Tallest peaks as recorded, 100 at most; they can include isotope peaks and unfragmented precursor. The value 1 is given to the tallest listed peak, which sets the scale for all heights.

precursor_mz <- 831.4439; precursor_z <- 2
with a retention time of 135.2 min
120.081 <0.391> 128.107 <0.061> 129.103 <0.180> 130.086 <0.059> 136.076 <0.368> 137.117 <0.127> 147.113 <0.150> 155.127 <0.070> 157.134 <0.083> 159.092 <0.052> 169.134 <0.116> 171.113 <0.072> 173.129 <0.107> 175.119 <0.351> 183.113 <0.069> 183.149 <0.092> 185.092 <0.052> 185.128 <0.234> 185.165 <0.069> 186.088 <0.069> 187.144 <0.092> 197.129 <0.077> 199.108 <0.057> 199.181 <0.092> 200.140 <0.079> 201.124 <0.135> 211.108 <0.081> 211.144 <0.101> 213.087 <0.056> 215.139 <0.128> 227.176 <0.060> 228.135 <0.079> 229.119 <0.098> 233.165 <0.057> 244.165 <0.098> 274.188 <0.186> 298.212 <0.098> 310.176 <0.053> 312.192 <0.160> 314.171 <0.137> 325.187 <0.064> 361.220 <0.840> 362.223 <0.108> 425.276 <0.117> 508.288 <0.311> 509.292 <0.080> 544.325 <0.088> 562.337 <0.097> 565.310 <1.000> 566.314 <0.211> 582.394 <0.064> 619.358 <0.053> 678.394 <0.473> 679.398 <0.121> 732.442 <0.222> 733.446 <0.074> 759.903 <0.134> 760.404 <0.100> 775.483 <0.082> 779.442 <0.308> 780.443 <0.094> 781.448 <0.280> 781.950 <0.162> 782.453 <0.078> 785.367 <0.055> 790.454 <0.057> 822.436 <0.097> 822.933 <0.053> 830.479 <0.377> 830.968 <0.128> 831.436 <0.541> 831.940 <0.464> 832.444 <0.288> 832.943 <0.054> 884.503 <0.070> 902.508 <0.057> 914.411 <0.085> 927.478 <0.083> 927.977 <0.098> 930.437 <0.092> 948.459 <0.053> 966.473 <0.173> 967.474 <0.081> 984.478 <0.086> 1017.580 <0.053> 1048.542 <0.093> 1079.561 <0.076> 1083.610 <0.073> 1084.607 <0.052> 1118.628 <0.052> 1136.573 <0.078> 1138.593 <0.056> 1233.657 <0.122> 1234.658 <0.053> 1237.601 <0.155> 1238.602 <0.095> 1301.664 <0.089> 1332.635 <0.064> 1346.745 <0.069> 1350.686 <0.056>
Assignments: 175.12 y1, 274.19 y2, 361.22 y3, 508.29 y4, 565.31 y5, 678.39 y6, 779.44 y7, 930.44 y8, 1237.60 y11, 1350.69 y12, 199.11 b2, 312.19 b3, 425.28 b4, 562.34 b5, 619.36 b6, 732.44 b7, 984.48 b9, 1301.66 b12, 544.33 b5-H2O, 966.47 b9-H2O, 1079.56 b10-H2O, 1136.57 b11-H2O, 171.11 a2, 822.44 prec-H2O²⁺, 831.44 prec²⁺, 183.15 int PI-CO, 187.14 int TL-CO, 197.13 int TL-H2O, 199.18 int IL-CO, 211.14 int PI, 215.14 int TL, 227.18 int IL, 120.08 immonium F, 362.22 y3 13C, 509.29 y4 13C, 566.31 y5 13C, 679.40 y6 13C, 733.45 b7 13C, 780.44 y7 13C, 822.93 prec-H2O²⁺ 13C, 831.94 prec²⁺ 13C, 832.44 prec²⁺ 13C2, 832.94 prec²⁺ 13C3, 967.47 b9-H2O 13C, 1238.60 y11 13C
Sequence: TPILHGLC(triox)TLGFSVR - 90%
Formula: C73H120N20O22S
Monoisotopic mass: 1660.8607 Da
Precursor error: +7.6 ppm
Matched intensity: 61%
Bond coverage: 13 of 14
Protein's organism: Drosophila melanogaster
Measured neutral mass: 1660.873 Da

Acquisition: Organism(s): Drosophila melanogaster. Conditions of this sample: strain: S2R+; material: cells; silac mix: Hakai knockdown (heavy) vs lacZ control knockdown (light), forward. The digesting enzyme was trypsin. Instrument: Q Exactive Plus, HCD.